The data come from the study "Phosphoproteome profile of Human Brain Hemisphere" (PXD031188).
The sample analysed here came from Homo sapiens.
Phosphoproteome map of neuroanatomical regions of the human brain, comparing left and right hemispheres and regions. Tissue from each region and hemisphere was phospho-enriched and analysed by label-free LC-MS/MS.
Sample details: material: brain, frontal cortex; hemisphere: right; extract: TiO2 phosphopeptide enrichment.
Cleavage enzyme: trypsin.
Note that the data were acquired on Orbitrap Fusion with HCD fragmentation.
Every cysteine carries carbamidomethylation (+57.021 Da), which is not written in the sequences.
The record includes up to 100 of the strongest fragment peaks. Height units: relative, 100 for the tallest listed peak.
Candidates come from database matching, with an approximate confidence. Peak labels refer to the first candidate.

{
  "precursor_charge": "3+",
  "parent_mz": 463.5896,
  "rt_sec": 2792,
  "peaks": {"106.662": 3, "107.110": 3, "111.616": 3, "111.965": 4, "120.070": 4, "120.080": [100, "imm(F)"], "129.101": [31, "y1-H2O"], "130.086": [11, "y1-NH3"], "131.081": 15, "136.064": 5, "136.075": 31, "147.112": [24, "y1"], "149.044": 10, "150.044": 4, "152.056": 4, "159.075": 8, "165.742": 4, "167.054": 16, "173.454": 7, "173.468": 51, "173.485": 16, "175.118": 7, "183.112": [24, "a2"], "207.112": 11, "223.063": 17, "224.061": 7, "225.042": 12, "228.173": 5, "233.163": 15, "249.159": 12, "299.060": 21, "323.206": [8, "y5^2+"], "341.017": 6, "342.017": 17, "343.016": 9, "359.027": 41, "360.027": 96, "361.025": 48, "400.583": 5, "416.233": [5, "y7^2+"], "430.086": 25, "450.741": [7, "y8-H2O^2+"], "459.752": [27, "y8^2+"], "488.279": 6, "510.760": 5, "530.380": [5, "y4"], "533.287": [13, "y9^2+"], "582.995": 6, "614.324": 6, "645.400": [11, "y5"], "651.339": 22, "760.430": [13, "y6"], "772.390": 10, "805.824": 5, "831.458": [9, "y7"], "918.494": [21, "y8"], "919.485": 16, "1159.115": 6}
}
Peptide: [Gln->pyro-Glu]-QVLFSADDRVKK (0.99)
Modifications: cyclisation to pyroglutamate on the N-terminus
Elemental formula: C62H101N17O19
Theoretical neutral mass: 1387.7460 Da
Source protein: Fructose-bisphosphate aldolase C (ALDOC, P09972)
Organism: Homo sapiens
Neutral mass: 1387.747 Da